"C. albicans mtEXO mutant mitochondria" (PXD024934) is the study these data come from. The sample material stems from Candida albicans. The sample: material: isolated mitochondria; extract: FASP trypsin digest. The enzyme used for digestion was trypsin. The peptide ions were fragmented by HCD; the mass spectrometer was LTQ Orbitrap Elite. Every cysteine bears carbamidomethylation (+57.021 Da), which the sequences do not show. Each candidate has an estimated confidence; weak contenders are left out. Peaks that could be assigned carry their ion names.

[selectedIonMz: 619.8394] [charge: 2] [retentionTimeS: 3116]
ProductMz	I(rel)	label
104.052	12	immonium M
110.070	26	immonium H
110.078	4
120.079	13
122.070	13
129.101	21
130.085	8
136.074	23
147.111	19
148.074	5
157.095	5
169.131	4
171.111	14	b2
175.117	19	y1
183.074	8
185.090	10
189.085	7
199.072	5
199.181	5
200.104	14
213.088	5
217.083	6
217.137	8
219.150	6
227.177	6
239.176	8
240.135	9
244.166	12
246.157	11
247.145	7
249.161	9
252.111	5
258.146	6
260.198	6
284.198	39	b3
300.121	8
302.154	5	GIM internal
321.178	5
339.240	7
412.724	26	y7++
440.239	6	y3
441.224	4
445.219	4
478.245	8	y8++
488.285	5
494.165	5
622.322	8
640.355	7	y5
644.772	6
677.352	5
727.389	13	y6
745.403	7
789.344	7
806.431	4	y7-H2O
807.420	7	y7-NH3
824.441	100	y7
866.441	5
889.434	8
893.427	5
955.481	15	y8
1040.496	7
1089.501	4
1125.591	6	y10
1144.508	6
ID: IGIMPSSIHQR - very high
Modified residues: none | Molecular formula: C53H91N17O15S | Calculated mass: 1237.6601 Da | Precursor error: +3.3 ppm | Share of listed intensity explained: 45% | From protein: Succinate--CoA ligase [ADP-forming] subunit alpha, mitochondrial (LSC1, Q5A8X6) | Protein positions: 158-168 | Protein's organism: Candida albicans | Observed mass: 1237.664 Da | Stretches of unproven order: S7-I8, H9-Q10